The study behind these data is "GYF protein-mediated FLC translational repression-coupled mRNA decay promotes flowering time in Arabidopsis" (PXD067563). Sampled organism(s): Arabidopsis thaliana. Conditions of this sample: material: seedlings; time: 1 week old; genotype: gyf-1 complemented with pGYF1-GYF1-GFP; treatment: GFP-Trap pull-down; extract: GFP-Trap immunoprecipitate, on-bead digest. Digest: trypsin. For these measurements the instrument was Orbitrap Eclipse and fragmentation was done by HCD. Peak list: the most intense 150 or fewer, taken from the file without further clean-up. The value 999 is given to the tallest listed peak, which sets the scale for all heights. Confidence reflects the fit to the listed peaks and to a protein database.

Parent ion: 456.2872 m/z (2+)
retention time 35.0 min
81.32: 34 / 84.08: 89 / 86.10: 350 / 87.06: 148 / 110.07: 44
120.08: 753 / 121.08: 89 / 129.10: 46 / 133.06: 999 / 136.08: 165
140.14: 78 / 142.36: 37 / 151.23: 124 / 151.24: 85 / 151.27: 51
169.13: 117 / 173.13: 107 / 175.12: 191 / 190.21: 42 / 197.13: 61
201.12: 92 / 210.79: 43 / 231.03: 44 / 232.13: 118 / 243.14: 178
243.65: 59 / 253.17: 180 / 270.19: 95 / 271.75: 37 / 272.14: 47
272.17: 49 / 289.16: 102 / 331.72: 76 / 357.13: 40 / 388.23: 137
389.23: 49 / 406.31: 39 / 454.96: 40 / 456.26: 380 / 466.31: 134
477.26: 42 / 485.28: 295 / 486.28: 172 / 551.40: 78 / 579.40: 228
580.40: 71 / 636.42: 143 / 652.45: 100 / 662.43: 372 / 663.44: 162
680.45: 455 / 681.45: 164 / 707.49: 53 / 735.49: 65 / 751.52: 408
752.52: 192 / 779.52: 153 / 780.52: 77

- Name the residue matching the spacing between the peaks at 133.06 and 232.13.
  Delta = 99.07; match: valine (V) (residue mass 99.07).

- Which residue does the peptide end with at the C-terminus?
  N (asparagine).

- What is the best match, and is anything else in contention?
  IRPVLTVN (98%)

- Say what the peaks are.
  y1 (133.06); y2 (232.13); b2 (270.19); b4 (466.31); b5 (579.40); b6 (680.45); b7 (779.52); b2-NH3 (253.17); b6-H2O (662.43); b6-H2O(2+) (331.72); a5 (551.40); a6 (652.45); a7 (751.52); int. PV-CO (169.13); int. TV-CO (173.13); int. PV (197.13); int. TV (201.12); imm. L/I (86.10); imm. N (87.06); b5 13C (580.40); b6-H2O 13C (663.44); b6 13C (681.45); a7 13C (752.52); b7 13C (780.52)

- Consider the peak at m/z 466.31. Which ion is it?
  m/z 466.31 is assigned as b4, that is, the first 4 residues (IRPV), charge 1+.